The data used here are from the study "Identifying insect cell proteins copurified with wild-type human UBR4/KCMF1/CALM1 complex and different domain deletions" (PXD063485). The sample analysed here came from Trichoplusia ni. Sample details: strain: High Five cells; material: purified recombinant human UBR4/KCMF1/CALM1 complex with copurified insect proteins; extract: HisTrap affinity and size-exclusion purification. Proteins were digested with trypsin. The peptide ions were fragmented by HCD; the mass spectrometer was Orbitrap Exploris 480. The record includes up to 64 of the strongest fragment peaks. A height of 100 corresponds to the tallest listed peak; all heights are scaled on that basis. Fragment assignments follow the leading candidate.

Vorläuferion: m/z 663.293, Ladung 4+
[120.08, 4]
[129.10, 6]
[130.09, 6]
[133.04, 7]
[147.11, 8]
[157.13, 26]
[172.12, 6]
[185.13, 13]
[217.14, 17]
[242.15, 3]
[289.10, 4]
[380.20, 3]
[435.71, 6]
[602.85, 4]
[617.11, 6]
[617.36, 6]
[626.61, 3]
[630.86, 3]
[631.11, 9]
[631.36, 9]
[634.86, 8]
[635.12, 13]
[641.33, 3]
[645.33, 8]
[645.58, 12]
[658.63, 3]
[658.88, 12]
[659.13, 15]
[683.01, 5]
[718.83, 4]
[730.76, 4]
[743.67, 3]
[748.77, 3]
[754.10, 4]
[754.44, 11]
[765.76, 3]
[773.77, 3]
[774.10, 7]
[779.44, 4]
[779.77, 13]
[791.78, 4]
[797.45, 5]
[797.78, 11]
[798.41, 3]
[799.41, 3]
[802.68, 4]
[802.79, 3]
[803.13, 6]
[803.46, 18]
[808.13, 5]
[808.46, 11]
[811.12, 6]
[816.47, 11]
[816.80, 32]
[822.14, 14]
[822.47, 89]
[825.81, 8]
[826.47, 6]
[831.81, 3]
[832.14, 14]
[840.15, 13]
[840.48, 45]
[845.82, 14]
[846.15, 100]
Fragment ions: 129.10 -> y1-H2O, 130.09 -> y1-NH3, 133.04 -> immonium C(cam), 147.11 -> y1, 217.14 -> a2, 718.83 -> y12 2+, 802.68 -> y20 3+
Hits:
  MLC[Carbamidomethyl]QMDNHLAC[Carbamidomethyl]VNC[Carbamidomethyl]VRWSNGGK (confidence 0.60)
  none of these (confidence 0.40)